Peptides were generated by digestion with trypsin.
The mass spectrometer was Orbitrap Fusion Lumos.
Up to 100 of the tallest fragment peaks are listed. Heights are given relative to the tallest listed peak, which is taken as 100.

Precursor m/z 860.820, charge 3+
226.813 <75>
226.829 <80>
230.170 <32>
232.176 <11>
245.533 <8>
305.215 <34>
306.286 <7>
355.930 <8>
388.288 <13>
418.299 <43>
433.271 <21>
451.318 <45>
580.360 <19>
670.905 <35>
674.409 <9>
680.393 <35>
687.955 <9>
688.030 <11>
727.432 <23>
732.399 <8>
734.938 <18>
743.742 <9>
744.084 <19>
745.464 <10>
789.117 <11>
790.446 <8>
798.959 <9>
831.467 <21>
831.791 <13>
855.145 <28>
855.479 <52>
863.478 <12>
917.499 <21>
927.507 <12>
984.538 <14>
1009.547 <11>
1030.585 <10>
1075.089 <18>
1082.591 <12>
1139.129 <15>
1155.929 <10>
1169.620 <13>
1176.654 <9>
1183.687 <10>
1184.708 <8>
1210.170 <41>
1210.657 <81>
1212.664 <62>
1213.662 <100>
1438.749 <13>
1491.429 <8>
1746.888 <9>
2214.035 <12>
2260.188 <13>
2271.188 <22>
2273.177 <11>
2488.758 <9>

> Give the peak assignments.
{"855.479": "y4", "451.318": "y1", "418.299": "b1", "680.393": "b3", "670.905": "b6++", "305.215": "whole tag", "855.145": "parent-NH3+++", "727.432": "y3", "580.360": "y2", "734.938": "b7++", "984.538": "y5", "863.478": "b9++", "927.507": "b10++", "798.959": "b8++", "790.446": "b8-NH3++"}

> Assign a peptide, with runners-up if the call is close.
[+304.2071]-LFDLK[+304.2071]DQQEQFEK[+304.2071] - firm, 99%

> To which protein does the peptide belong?
Riboflavin biosynthesis protein (ribC, Q6MMW6), residues 71 to 83.

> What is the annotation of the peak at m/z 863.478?
That peak, m/z 863.478, is b9++: the first 9 residues (LFDLKDQQE), charge 2+.

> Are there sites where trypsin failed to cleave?
Missed after K5; count 1.